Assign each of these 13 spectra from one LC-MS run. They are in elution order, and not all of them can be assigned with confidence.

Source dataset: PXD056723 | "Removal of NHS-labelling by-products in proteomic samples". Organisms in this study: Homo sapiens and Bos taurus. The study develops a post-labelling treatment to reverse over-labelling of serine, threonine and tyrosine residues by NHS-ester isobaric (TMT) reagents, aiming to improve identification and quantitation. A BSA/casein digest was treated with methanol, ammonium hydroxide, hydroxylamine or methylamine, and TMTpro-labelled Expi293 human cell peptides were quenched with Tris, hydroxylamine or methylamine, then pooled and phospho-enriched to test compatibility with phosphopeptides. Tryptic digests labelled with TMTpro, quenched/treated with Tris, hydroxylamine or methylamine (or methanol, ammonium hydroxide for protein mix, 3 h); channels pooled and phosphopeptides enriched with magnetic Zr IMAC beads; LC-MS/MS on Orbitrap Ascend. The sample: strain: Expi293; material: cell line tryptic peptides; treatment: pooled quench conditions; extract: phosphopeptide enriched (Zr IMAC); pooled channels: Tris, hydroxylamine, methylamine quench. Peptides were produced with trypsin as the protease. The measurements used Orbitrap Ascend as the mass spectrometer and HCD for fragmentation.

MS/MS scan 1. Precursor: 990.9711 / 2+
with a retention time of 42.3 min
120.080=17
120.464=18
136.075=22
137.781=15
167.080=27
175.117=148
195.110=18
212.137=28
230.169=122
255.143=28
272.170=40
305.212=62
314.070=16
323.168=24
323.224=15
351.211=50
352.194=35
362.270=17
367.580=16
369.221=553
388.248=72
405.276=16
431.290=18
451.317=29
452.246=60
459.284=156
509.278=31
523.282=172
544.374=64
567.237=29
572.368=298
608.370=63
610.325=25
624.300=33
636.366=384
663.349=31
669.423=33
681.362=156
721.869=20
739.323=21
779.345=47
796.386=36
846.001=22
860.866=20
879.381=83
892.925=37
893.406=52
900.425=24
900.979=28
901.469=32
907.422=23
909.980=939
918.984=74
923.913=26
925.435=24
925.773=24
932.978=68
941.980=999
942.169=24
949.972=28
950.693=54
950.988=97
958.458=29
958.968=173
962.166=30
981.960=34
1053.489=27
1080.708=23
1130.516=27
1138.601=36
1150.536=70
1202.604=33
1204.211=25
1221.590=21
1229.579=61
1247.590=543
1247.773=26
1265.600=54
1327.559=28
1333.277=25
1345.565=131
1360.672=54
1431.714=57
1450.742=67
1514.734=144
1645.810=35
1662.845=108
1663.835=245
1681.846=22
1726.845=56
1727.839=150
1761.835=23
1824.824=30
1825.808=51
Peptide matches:
1. (+304.21)-M(+15.99)ALPPQEDATAS(+79.97)PPR (highly likely, 90%)
2. (+304.21)-M(+15.99)ALPPQEDAT(+79.97)ASPPR (less likely, 10%)
The peaks do not settle the modification site.
Matched intensity: 59%
Species: Homo sapiens
Peak annotations (top candidate):
| m/z | ion |
|---|---|
| 175.117 | y1 |
| 195.110 | int. PP |
| 255.143 | y2-17 |
| 272.170 | y2 |
| 305.212 | whole tag |
| 323.168 | int. PPQ |
| 351.211 | y3-18 |
| 352.194 | y3-17 |
| 369.221 | y3 |
| 452.246 | b1 |
| 459.284 | b2-64 |
| 509.278 | y5-98 |
| 523.282 | b2 |
| 567.237 | int. PPQED |
| 572.368 | b3-64 |
| 608.370 | a3 |
| 610.325 | y6-98 |
| 624.300 | y12-98(2+) |
| 636.366 | b3 |
| 669.423 | b4-64 |
| 681.362 | y7-98 |
| 779.345 | y7 |
| 796.386 | y8-98 |
| 925.435 | y9-98 |
| 941.980 | precursor-98(2+) |
| 958.968 | precursor-64(2+) |
| 981.960 | precursor-18(2+) |
| 1053.489 | y10-98 |
| 1138.601 | b8-64 |
| 1150.536 | y11-98 |
| 1202.604 | b8 |
| 1247.590 | y12-98 |
| 1327.559 | y12-18 |
| 1345.565 | y12 |
| 1360.672 | y13-98 |
| 1431.714 | y14-98 |
| 1514.734 | b12-98 |

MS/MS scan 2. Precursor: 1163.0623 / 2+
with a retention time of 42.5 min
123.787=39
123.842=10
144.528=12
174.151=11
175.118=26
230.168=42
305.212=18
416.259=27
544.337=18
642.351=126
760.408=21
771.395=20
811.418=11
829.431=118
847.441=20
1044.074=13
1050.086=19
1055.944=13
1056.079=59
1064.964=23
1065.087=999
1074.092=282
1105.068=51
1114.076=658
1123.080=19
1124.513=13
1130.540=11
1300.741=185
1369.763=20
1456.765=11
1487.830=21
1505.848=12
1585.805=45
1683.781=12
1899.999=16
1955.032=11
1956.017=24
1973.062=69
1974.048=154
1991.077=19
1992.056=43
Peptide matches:
1. (+42.01)-S(+79.97)K(+304.21)SES(+79.97)PK(+304.21)EPEQLR (more likely than not, 75%)
2. (+42.01)-SK(+304.21)S(+79.97)ES(+79.97)PK(+304.21)EPEQLR (less likely, 25%)
The peaks do not settle the modification site.
Peak annotations (top candidate):
| m/z | ion |
|---|---|
| 175.118 | y1 |
| 305.212 | whole tag |
| 416.259 | y3 |
| 544.337 | b2-98 |
| 642.351 | y5 |
| 760.408 | b4-98 |
| 771.395 | y6 |
| 1114.076 | precursor-98(2+) |
| 1300.741 | y8 |
| 1369.763 | y9-98 |
| 1456.765 | b7-98 |
| 1585.805 | b8-98 |
| 1683.781 | b8 |

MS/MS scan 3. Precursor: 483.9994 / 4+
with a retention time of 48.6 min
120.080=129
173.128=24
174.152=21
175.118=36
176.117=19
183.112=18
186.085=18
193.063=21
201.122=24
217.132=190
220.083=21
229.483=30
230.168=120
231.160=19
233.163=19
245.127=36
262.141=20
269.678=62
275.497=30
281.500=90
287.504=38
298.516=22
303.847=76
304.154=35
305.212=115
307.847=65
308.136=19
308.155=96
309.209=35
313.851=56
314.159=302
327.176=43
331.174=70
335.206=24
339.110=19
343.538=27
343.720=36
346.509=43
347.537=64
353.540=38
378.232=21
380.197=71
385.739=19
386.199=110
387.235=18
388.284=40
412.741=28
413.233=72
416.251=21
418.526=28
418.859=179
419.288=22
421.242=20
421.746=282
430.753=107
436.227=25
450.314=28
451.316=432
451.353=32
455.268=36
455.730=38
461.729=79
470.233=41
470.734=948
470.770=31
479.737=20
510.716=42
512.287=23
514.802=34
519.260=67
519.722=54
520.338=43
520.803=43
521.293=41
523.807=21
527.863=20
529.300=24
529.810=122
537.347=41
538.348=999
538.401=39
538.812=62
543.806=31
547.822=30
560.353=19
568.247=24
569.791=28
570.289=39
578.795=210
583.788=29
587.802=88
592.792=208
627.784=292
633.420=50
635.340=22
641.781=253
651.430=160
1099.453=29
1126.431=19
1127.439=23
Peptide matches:
1. (+304.21)-RRS(+79.97)SS(+79.97)PFLSK(+304.21) (highly likely, 85%)
2. (+304.21)-RRSS(+79.97)S(+79.97)PFLSK(+304.21) (less likely, 10%)
The peaks do not settle the modification site.
Matched intensity: 49%
Peak annotations (top candidate):
| m/z | ion |
|---|---|
| 120.080 | imm(F) |
| 173.128 | int. LS-28 |
| 183.112 | int. LS-18 |
| 201.122 | int. LS |
| 217.132 | int. PF-28 |
| 231.160 | b1(2+) |
| 245.127 | int. PF |
| 262.141 | b3(3+) |
| 269.678 | y2(2+) |
| 305.212 | whole tag |
| 309.209 | b2(2+) |
| 343.720 | b3-98(2+) |
| 387.235 | b4-98(2+) |
| 436.227 | b4(2+) |
| 451.316 | y1 |
| 470.734 | b5-98(2+) |
| 510.716 | b5-18(2+) |
| 519.260 | b6-98(2+) |
| 519.722 | b5(2+) |
| 520.338 | y2-18 |
| 538.348 | y2 |
| 568.247 | b6(2+) |
| 592.792 | b7-98(2+) |
| 633.420 | y3-18 |
| 641.781 | b7(2+) |
| 651.430 | y3 |

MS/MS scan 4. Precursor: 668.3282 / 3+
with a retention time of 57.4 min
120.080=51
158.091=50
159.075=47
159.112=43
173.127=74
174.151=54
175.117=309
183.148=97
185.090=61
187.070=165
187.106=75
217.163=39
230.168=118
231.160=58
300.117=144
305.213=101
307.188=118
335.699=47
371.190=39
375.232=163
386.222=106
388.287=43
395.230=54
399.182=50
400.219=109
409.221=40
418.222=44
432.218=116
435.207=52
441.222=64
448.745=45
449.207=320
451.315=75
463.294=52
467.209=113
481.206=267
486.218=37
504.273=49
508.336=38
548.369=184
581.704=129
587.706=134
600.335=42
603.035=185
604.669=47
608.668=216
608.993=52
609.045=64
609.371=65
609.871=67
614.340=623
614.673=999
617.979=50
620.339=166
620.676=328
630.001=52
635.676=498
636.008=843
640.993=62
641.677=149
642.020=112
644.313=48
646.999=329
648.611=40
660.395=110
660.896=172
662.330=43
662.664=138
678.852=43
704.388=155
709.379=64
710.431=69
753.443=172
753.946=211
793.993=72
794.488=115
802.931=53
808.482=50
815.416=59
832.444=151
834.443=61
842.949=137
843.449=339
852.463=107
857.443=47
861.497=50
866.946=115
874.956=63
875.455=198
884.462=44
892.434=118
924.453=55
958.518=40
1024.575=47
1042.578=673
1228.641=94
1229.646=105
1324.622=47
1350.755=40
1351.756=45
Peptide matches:
1. (+304.21)-RM(+15.99)S(+79.97)GEPIQTVESIR (almost certain, 99%)
Matched intensity: 31%
Peak annotations:
| m/z | ion |
|---|---|
| 158.091 | y1-17 |
| 175.117 | y1 |
| 231.160 | b1(2+) |
| 305.213 | whole tag |
| 375.232 | y3 |
| 432.218 | b5-98(2+) |
| 481.206 | b5(2+) |
| 504.273 | y4 |
| 635.676 | precursor-98(3+) |
| 636.008 | precursor-98(3+) isotope |
| 646.999 | precursor-64(3+) |
| 662.330 | precursor-18(3+) |
| 704.388 | y6 |
| 815.416 | y7-17 |
| 832.444 | y7 |
| 1024.575 | y9-18 |
| 1042.578 | y9 |
| 1228.641 | y11 |
| 1229.646 | y11 isotope |

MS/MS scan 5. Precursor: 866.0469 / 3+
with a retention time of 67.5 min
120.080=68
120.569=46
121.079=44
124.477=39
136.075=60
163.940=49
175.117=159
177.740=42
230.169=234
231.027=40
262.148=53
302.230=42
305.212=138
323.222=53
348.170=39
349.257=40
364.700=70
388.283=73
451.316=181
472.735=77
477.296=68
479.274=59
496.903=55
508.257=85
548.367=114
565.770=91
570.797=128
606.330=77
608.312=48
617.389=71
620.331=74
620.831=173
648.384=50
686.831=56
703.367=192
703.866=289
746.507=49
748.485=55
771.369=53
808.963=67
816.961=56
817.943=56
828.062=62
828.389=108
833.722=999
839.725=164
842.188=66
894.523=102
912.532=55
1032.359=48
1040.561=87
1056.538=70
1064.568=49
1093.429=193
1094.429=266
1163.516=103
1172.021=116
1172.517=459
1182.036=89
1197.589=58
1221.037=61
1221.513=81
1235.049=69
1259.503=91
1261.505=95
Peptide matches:
1. (+304.21)-SSETGAFRVPS(+79.97)PGMEEAGC(+57.02)SR (highly likely, 90%)
Matched intensity: 25%
Species: Homo sapiens
Peak annotations:
| m/z | ion |
|---|---|
| 120.080 | imm(F) |
| 175.117 | y1 |
| 262.148 | y2 |
| 305.212 | whole tag |
| 479.274 | b2 |
| 570.797 | b8(2+) |
| 608.312 | b3 |
| 620.331 | b9(2+) |
| 703.367 | b11-98(2+) |
| 703.866 | b11-98(2+) isotope |
| 1093.429 | y10 |
| 1094.429 | y20-17(2+) |
| 1259.503 | y12-98 |

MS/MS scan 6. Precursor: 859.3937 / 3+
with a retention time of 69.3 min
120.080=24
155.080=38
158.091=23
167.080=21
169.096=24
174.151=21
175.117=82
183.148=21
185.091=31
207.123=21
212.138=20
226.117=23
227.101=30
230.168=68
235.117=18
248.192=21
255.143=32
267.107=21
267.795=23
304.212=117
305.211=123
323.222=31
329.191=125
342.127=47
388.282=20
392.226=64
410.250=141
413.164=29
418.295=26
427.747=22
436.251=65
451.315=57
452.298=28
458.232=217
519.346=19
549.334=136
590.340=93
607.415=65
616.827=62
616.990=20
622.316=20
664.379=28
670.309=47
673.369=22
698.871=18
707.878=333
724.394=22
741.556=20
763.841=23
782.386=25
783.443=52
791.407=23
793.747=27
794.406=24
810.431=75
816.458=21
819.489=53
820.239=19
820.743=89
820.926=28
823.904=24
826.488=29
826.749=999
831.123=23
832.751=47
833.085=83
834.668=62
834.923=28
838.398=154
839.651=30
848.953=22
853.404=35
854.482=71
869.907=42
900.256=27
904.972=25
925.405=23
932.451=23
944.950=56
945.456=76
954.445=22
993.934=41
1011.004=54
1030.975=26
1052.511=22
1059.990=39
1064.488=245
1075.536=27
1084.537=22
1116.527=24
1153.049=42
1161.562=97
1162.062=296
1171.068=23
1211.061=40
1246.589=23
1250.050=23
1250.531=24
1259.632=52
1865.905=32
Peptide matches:
1. (+304.21)-LGDLGGGSRDLS(+79.97)PEPAPDEGPR (highly likely, 90%)
Matched intensity: 53%
Species: Homo sapiens
Peak annotations:
| m/z | ion |
|---|---|
| 155.080 | int. GP |
| 158.091 | y1-17 |
| 169.096 | int. PA |
| 175.117 | y1 |
| 227.101 | int. PE |
| 255.143 | y2-17 |
| 305.211 | whole tag |
| 329.191 | y3 |
| 342.127 | int. PDE |
| 413.164 | int. APDE |
| 418.295 | b1 |
| 458.232 | y4 |
| 590.340 | b3 |
| 616.827 | b10(2+) |
| 670.309 | y6 |
| 673.369 | b11(2+) |
| 707.878 | b12-98(2+) |
| 820.926 | b14-98(2+) |
| 826.749 | precursor-98(3+) |
| 838.398 | y8 |
| 853.404 | precursor-18(3+) |
| 869.907 | b14(2+) |
| 904.972 | b16-98(2+) |
| 944.950 | b16-18(2+) |
| 945.456 | b16-17(2+) |
| 993.934 | y19(2+) |
| 1011.004 | b18-98(2+) |
| 1030.975 | y21-98(2+) |
| 1059.990 | b18(2+) |
| 1064.488 | y10 |
| 1075.536 | b19-98(2+) |
| 1246.589 | y12-98 |

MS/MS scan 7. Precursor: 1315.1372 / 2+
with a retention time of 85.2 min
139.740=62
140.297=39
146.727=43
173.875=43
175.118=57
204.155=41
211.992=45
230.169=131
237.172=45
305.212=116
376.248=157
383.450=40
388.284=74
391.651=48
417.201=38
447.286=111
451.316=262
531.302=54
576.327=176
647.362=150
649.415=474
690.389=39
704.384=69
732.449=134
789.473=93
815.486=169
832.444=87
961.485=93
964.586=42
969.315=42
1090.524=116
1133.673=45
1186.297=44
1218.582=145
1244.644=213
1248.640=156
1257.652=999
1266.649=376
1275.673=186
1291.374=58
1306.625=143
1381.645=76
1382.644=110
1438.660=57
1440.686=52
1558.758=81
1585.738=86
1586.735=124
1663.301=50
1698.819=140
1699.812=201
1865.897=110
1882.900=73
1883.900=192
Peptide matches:
1. (+304.21)-AAEAGGAEEQYGFLTT(+79.97)PTK(+304.21) (almost certain, 98%)
Matched intensity: 48%
Species: Homo sapiens
Peak annotations:
| m/z | ion |
|---|---|
| 305.212 | whole tag |
| 376.248 | b1 |
| 447.286 | b2 |
| 451.316 | y1 |
| 576.327 | b3 |
| 647.362 | b4 |
| 649.415 | y3 |
| 704.384 | b5 |
| 732.449 | y4-98 |
| 832.444 | b7 |
| 961.485 | b8 |
| 1090.524 | b9 |
| 1218.582 | b10 |
| 1248.640 | y8 |
| 1306.625 | precursor-17(2+) |
| 1381.645 | b11 |
| 1382.644 | b11 isotope |
| 1438.660 | b12 |
| 1585.738 | b13 |
| 1586.735 | b13 isotope |
| 1698.819 | b14 |
| 1699.812 | b14 isotope |
| 1882.900 | b16-98 |

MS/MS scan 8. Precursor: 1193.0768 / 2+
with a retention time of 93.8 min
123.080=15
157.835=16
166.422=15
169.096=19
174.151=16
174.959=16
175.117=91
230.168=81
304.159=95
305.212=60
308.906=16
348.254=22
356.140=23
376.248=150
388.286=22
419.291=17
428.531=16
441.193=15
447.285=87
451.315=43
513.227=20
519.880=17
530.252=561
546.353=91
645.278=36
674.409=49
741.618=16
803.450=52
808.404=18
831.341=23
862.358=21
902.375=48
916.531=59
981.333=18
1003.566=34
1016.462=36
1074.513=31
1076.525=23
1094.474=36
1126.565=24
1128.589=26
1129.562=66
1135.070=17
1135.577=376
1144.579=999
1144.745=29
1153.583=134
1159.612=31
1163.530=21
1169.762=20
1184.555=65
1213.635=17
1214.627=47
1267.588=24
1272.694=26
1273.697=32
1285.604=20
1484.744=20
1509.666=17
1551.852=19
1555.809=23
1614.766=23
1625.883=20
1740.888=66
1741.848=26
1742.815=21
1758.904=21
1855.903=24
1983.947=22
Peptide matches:
1. (+304.21)-AAVQELSS(+79.97)SILAGEDPEER (about even, 50%)
2. (+304.21)-AAVQELSSS(+79.97)ILAGEDPEER (about even, 45%)
The peaks do not settle the modification site.
Species: Homo sapiens
Peak annotations (top candidate):
| m/z | ion |
|---|---|
| 175.117 | y1 |
| 304.159 | y2 |
| 305.212 | whole tag |
| 348.254 | a1 |
| 356.140 | int. PEE |
| 376.248 | b1 |
| 419.291 | a2 |
| 447.285 | b2 |
| 513.227 | y4-17 |
| 530.252 | y4 |
| 546.353 | b3 |
| 645.278 | y5 |
| 674.409 | b4 |
| 803.450 | b5 |
| 831.341 | y7 |
| 902.375 | y8 |
| 916.531 | b6 |
| 1003.566 | b7 |
| 1159.612 | b9-98 |
| 1184.555 | precursor-17(2+) |
| 1272.694 | b10-98 |
| 1273.697 | b10-98 isotope |

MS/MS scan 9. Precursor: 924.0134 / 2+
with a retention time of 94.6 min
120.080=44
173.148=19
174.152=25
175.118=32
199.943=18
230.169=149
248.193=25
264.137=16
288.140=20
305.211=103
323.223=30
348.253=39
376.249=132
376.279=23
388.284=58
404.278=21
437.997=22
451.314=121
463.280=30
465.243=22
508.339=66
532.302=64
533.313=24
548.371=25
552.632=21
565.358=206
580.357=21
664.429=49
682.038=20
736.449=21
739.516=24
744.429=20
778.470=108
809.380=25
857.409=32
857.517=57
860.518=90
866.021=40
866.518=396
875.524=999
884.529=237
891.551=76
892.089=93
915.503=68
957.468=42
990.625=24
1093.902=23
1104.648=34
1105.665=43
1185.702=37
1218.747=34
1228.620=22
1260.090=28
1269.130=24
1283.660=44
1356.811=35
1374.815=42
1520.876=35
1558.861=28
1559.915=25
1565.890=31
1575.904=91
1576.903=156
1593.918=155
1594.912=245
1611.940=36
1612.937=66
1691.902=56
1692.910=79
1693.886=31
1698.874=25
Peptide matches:
1. (+304.21)-ASS(+79.97)LNVLNVGGK(+304.21) (almost certain, 98%)
Matched intensity: 22%
Peak annotations:
| m/z | ion |
|---|---|
| 305.211 | whole tag |
| 348.253 | a1 |
| 376.249 | b1 |
| 451.314 | y1 |
| 463.280 | b2 |
| 508.339 | y2 |
| 532.302 | b3-98 |
| 565.358 | y3 |
| 664.429 | y4 |
| 778.470 | y5 |
| 857.409 | b5 |
| 891.551 | y6 |
| 915.503 | precursor-17(2+) |
| 990.625 | y7 |
| 1104.648 | y8 |

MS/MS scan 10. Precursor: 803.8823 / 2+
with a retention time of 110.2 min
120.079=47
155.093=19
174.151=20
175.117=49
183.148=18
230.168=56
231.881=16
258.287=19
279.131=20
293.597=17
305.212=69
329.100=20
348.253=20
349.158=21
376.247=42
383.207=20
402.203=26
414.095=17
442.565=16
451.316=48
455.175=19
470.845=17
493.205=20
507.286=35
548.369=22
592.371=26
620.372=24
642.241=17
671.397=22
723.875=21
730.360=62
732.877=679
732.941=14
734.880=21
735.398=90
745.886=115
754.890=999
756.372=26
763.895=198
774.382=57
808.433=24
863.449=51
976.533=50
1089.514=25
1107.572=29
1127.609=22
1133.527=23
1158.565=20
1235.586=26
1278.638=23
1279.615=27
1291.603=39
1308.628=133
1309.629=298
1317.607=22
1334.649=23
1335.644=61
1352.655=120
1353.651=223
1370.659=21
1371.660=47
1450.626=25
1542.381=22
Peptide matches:
1. (+304.21)-AMLDQLMGTS(+79.97)R (more likely than not, 70%)
2. (+304.21)-AMLDQLMGT(+79.97)SR (less likely, 30%)
The peaks do not settle the modification site.
Peak annotations (top candidate):
| m/z | ion |
|---|---|
| 175.117 | y1 |
| 305.212 | whole tag |
| 348.253 | a1 |
| 376.247 | b1 |
| 402.203 | y4-98 |
| 507.286 | b2 |
| 592.371 | a3 |
| 620.372 | b3 |
| 735.398 | b4 |
| 754.890 | precursor-98(2+) |
| 774.382 | y7-98 |
| 863.449 | b5 |
| 976.533 | b6 |
| 1107.572 | b7 |
| 1133.527 | y10-98 |
| 1334.649 | b10-98 |

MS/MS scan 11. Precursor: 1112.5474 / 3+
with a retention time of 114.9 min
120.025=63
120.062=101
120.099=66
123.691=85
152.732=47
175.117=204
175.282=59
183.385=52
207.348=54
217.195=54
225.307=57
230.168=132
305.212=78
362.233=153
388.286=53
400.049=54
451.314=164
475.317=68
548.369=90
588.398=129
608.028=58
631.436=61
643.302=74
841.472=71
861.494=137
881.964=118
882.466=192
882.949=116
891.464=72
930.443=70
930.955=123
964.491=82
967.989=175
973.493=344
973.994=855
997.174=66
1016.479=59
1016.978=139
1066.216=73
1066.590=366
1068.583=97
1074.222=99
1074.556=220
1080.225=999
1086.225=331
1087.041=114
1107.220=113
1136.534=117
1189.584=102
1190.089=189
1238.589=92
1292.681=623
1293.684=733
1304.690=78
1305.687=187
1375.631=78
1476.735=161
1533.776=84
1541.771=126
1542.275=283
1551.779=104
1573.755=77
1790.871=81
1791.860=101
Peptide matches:
1. (+304.21)-GLLASDLNTDGDMRVT(+79.97)PEPGAGPTQGLLR (highly likely, 90%)
Matched intensity: 33%
Species: Homo sapiens
Peak annotations:
| m/z | ion |
|---|---|
| 175.117 | y1 |
| 305.212 | whole tag |
| 362.233 | b1 |
| 475.317 | b2 |
| 588.398 | b3 |
| 861.494 | b6 |
| 973.493 | b16-98(2+) |
| 1016.479 | y19(2+) |
| 1016.978 | y19(2+) isotope |
| 1066.590 | y11 |
| 1292.681 | y13 |
| 1293.684 | y13 isotope |
| 1304.690 | b10 |
| 1375.631 | b24(2+) |
| 1476.735 | b12 |

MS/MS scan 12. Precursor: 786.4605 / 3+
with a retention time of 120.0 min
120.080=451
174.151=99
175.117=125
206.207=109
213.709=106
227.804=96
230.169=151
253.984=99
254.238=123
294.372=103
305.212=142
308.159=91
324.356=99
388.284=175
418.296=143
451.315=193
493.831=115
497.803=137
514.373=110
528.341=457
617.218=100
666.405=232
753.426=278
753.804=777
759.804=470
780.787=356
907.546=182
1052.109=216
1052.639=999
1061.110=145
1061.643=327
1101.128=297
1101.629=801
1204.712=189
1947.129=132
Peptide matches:
1. (+304.21)-LSLVIRS(+79.97)PSLLQSGAK(+304.21) (highly likely, 85%)
2. none of these (less likely, 15%)
Matched intensity: 32%
Species: Homo sapiens
Peak annotations:
| m/z | ion |
|---|---|
| 305.212 | whole tag |
| 418.296 | b1 |
| 451.315 | y1 |
| 493.831 | b6(2+) |
| 528.341 | b7-98(2+) |
| 666.405 | y4 |
| 753.804 | precursor-98(3+) |
| 780.787 | precursor-17(3+) |
| 907.546 | y6 |
| 1204.712 | y9 |

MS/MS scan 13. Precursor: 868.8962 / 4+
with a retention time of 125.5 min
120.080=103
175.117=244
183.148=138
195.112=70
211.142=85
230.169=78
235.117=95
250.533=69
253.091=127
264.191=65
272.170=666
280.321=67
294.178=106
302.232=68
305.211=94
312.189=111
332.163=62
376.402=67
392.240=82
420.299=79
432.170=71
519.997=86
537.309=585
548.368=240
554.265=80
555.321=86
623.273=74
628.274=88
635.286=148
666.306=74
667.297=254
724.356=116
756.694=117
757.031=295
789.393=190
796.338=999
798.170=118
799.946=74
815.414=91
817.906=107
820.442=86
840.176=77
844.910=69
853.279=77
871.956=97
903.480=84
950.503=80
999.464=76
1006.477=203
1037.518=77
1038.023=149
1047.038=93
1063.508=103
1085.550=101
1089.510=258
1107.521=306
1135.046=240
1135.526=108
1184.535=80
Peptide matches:
1. (+304.21)-SC(+57.02)DEPLTPPPHS(+79.97)PTSMLQLIHDPVS(+79.97)PR (more likely than not, 70%)
2. (+304.21)-SC(+57.02)DEPLTPPPHSPTS(+79.97)MLQLIHDPVS(+79.97)PR (less likely, 15%)
3. (+304.21)-SC(+57.02)DEPLTPPPHSPT(+79.97)SMLQLIHDPVS(+79.97)PR (less likely, 5%)
The peaks do not settle the modification site.
Species: Homo sapiens
Peak annotations (top candidate):
| m/z | ion |
|---|---|
| 175.117 | y1 |
| 183.148 | int. PL-28 |
| 195.112 | int. PP |
| 211.142 | int. PL |
| 235.117 | int. PH |
| 253.091 | int. HD |
| 272.170 | y2 |
| 294.178 | int. PLT-18 |
| 305.211 | whole tag |
| 312.189 | int. PLT |
| 332.163 | int. SML |
| 392.240 | b1 |
| 537.309 | y5-98 |
| 635.286 | y5 |
| 667.297 | b3 |
| 789.393 | y7-98 |
| 796.338 | b4 |
| 1006.477 | b6 |
| 1089.510 | b7-18 |
| 1107.521 | b7 |